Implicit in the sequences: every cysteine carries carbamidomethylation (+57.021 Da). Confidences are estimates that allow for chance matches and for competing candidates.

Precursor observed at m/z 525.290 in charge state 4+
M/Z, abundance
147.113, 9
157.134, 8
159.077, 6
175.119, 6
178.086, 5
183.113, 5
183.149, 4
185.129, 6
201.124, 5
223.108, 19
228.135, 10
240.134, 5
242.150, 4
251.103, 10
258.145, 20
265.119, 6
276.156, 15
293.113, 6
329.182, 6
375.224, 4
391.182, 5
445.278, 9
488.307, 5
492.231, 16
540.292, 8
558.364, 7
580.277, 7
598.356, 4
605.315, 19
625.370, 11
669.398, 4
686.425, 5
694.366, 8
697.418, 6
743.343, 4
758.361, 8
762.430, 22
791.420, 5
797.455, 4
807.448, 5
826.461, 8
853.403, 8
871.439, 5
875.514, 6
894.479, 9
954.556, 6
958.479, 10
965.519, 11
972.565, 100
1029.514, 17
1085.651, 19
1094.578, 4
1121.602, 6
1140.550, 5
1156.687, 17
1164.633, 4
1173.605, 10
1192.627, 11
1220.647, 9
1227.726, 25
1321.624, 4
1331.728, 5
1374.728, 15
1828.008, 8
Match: AGVTGAENK(carb)AALPLHHLVEK, very likely, 85%
Matched intensity: 49% | Bonds covered: 13 of 19 | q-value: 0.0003 | Protein: Tryptophan synthase alpha chain (trpA, A0AA42U6T1) | Residues: 180-199 | Protein's organism: Enterobacter cloacae | Order not shown by the fragments: A1-V3, G5-K9
Fragment assignments: {"972.565": "y(8)", "1227.726": "y(11)", "762.430": "y(6)", "258.145": "y(2)-H2O", "1085.651": "y(9)", "1156.687": "y(10)", "276.156": "y(2)", "625.370": "y(5)", "228.135": "b(3)", "147.113": "y(1)", "157.134": "AL-CO internal", "329.182": "b(4)", "875.514": "y(7)", "697.418": "PLHHLV internal", "185.129": "AL internal", "159.077": "TG internal", "954.556": "y(8)-H2O", "871.439": "b(9)", "183.113": "VT-H2O internal", "488.307": "y(4)", "201.124": "VT internal", "375.224": "y(3)"}

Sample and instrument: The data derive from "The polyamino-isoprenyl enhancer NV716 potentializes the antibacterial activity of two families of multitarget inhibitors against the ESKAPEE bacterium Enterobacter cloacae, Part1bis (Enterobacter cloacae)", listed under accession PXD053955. Organism(s): Enterobacter cloacae. Proteins were subjected to digestion with trypsin. Acquisition instrument: Q Exactive Plus. Fragment peaks have been charge-reduced to 1+ wherever their charge could be determined.